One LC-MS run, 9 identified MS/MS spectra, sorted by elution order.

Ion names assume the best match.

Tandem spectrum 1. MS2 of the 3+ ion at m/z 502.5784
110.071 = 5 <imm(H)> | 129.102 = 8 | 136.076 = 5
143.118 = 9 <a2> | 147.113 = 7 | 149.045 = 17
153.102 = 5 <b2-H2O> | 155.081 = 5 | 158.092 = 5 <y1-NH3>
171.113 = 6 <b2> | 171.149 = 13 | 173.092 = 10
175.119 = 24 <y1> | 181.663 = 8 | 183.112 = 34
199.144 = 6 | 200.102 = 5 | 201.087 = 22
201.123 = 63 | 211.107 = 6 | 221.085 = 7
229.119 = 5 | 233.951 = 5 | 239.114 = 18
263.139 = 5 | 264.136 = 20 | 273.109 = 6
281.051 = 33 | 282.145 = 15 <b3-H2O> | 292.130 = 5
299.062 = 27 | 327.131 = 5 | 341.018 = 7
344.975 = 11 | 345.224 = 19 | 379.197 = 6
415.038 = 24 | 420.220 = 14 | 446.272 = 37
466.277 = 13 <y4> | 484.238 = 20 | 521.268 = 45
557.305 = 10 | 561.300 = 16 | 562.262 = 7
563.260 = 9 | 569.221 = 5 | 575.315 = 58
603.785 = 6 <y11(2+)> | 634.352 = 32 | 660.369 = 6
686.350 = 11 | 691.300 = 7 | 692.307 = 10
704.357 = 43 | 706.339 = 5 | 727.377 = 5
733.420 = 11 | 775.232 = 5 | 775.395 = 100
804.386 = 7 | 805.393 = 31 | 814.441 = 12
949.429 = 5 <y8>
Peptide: VAEASVC[Carbamidomethyl]GEHPPPR
Match confidence: probable
Runners-up: none

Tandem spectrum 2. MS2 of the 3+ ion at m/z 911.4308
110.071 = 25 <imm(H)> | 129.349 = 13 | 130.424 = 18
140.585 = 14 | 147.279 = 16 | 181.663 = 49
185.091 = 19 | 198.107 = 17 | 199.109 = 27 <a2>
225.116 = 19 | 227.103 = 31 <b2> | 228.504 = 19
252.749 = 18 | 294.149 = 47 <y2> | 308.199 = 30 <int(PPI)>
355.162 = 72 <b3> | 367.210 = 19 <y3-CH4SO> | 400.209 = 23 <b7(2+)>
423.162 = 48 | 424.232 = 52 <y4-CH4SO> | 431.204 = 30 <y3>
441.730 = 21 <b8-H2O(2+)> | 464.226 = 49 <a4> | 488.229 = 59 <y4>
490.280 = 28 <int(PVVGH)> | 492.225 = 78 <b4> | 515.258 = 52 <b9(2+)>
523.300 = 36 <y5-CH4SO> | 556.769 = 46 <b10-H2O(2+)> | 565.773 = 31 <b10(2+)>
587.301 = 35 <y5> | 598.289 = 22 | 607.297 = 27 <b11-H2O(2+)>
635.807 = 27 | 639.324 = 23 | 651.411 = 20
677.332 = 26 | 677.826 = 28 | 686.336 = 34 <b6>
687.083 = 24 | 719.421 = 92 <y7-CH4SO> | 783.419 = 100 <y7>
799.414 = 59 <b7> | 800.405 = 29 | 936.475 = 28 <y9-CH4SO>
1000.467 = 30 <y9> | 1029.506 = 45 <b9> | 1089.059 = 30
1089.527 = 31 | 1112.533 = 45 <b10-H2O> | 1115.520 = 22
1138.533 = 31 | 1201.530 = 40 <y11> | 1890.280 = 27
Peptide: PEQHPPITETTTGAASNGC[Carbamidomethyl]PVVGHM[Oxidation]K
Match confidence: confident
Runners-up: none

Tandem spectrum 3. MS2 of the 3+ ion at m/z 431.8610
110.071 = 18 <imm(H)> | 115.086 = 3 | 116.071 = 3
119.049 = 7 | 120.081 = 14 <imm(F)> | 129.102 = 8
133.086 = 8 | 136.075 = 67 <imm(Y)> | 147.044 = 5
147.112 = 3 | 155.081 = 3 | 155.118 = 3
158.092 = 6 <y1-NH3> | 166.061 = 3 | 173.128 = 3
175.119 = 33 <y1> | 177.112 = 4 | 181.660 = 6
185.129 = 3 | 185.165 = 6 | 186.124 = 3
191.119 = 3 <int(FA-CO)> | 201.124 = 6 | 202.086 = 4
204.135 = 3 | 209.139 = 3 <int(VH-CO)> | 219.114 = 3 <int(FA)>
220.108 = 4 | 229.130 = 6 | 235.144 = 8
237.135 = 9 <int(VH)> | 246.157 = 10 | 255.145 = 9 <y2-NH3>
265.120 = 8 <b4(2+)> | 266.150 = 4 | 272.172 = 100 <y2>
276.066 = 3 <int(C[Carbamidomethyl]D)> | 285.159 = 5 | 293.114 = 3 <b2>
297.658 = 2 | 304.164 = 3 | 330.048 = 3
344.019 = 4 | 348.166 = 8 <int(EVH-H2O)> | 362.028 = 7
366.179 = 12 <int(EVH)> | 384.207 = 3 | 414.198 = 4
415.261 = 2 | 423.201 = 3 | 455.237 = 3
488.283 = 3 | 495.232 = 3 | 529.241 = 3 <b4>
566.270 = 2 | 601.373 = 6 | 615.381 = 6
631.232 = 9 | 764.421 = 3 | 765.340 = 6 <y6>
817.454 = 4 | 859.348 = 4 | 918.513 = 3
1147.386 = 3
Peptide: YEVHFAC[Carbamidomethyl]DPR
Match confidence: probable
Runners-up: none

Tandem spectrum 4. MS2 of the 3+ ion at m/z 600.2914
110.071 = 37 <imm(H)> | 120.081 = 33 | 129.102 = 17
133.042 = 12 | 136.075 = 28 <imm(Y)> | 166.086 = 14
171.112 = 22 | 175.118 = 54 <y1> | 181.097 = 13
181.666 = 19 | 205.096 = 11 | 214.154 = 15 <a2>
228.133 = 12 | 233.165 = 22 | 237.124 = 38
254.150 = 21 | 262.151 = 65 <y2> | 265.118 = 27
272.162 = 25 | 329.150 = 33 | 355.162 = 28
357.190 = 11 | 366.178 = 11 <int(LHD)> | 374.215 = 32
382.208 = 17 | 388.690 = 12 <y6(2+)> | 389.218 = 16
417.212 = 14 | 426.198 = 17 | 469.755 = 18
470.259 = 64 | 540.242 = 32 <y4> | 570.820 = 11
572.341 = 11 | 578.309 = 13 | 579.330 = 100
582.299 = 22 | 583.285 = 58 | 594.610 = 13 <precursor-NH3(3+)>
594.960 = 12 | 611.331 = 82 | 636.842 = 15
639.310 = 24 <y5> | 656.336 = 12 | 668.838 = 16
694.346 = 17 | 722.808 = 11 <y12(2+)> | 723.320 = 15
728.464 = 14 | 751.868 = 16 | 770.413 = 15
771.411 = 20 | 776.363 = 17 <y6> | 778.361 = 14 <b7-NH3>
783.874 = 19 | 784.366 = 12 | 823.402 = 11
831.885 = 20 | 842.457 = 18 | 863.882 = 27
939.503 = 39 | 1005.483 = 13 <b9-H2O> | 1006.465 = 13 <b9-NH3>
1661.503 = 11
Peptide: QLLHDMGVEHVYDSR
Match confidence: probable
Runners-up: none

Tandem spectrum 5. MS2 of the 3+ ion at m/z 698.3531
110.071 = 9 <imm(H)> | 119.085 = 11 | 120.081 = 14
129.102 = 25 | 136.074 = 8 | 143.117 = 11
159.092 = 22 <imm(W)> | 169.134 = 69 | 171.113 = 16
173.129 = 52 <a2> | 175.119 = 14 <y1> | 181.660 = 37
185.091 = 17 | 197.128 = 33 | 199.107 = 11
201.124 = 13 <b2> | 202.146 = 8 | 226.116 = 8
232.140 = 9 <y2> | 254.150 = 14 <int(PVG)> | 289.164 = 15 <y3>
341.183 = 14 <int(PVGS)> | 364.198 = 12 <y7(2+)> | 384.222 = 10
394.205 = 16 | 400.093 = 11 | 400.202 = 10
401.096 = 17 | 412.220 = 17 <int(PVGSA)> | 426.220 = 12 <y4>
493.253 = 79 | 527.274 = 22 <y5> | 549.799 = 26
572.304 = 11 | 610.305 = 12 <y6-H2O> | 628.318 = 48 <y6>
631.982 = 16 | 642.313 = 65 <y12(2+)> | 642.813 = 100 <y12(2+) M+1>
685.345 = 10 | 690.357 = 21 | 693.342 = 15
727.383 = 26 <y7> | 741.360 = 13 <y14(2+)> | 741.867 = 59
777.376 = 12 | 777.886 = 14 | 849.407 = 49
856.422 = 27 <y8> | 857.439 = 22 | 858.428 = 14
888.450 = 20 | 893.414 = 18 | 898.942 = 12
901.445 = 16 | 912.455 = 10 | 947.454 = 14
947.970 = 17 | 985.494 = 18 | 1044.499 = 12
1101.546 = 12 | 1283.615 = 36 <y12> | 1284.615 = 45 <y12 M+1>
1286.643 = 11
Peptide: TVPVGSAPTPSGWEVTTHGGR
Match confidence: confident
Runners-up: none

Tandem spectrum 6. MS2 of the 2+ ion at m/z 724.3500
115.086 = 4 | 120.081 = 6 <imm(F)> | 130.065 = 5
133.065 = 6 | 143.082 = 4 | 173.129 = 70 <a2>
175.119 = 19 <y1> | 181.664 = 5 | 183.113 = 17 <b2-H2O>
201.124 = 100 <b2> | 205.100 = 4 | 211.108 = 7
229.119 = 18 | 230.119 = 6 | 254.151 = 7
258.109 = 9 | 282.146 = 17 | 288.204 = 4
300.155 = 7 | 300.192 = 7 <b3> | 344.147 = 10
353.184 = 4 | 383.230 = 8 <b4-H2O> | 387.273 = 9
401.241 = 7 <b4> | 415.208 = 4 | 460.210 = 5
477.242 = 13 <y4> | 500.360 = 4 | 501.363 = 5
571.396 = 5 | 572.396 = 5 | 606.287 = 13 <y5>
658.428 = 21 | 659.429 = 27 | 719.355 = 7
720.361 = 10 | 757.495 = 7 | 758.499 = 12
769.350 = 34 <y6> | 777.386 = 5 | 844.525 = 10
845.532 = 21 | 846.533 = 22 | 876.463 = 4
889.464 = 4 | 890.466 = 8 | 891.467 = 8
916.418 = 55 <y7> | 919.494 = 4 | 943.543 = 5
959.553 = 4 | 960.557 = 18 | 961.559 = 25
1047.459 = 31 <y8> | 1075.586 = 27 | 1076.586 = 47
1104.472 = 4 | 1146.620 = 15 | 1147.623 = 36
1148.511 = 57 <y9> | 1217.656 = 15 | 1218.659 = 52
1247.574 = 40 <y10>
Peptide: TVVTMFYENSTR
Match confidence: confident
Runners-up: none
Likely co-fragmented peptide: EVAADDSVSAIVLR [z=2] - 229.119 [b2] | 288.204 [y2] | 300.155 [b3] | 387.273 [y3] | 500.360 [y4] | 571.396 [y5] | 658.428 [y6] | 757.495 [y7] | 844.525 [y8] | 959.553 [y9]

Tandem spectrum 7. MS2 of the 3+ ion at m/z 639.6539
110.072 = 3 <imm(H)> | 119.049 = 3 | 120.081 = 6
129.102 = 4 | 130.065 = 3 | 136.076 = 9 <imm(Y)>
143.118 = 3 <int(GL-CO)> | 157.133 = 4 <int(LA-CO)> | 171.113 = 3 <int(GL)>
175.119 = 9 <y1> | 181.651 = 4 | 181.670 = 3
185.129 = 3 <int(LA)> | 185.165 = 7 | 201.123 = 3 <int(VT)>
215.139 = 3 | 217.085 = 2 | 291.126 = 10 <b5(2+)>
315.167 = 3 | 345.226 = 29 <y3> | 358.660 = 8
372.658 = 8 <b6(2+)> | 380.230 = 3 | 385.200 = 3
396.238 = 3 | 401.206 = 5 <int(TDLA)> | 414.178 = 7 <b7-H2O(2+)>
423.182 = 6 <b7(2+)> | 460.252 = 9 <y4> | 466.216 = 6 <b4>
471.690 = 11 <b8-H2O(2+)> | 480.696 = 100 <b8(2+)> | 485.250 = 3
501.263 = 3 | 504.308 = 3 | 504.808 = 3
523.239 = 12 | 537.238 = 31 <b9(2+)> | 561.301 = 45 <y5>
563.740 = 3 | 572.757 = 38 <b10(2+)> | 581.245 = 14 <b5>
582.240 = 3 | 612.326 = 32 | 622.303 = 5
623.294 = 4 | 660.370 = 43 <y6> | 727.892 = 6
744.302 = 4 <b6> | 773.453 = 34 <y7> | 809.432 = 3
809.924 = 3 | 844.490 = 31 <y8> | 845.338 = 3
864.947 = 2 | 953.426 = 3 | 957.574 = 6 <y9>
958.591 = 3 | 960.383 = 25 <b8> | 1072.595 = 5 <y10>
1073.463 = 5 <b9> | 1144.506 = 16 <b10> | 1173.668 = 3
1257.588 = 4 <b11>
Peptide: DRGHDYTDLALVTDGLR
Match confidence: confident
Runners-up: none

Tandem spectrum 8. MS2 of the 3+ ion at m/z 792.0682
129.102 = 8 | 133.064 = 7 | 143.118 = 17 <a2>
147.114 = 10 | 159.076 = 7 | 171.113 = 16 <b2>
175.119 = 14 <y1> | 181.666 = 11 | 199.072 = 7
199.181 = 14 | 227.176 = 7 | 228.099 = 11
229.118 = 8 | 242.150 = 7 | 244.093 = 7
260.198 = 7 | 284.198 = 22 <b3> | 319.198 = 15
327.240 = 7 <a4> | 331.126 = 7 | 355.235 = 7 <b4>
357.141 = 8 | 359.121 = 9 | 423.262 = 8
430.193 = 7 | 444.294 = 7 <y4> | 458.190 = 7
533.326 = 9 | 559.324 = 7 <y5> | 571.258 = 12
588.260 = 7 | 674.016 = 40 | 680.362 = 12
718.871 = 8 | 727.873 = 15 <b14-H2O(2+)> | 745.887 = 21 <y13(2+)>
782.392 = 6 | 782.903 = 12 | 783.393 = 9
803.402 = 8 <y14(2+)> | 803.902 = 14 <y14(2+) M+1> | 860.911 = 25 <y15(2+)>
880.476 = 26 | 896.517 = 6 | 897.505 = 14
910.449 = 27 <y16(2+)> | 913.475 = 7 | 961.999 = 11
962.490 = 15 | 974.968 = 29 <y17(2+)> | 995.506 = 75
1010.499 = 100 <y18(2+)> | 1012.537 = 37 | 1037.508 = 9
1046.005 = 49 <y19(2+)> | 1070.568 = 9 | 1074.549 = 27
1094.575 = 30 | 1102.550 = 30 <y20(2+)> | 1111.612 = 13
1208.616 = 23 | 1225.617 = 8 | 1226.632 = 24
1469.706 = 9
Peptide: AVLAAEVDDATYRPDLDDAVVR
Match confidence: confident
Runners-up: none

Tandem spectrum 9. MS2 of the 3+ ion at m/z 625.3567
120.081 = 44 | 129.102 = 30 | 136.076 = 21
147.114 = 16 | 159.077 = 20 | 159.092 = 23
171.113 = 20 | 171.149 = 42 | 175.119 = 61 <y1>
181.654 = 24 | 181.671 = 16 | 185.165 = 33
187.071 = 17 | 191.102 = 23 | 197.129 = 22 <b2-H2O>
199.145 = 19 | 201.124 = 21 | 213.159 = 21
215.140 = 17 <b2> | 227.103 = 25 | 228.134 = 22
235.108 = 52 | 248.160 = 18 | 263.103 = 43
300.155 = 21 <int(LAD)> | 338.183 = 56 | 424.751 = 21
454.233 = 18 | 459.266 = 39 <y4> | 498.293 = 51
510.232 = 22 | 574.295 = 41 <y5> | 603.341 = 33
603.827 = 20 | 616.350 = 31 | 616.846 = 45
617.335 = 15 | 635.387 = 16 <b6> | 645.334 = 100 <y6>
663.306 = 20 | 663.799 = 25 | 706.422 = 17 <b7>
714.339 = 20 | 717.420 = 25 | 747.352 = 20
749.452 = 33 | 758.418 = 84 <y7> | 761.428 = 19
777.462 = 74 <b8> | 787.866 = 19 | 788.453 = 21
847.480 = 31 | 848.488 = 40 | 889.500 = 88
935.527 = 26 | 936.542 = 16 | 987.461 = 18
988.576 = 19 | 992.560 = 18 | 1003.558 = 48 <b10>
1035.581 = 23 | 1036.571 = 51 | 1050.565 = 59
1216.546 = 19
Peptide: ITALHVAAPEILADNGIR
Match confidence: confident
Runners-up: none

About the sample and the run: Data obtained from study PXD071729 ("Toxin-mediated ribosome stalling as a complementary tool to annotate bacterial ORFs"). Sample: Mycobacterium tuberculosis H37Rv. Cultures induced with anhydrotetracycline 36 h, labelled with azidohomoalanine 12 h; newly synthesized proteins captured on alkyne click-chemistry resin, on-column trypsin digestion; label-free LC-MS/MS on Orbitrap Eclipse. The digesting enzyme was trypsin. MS used: Orbitrap Eclipse.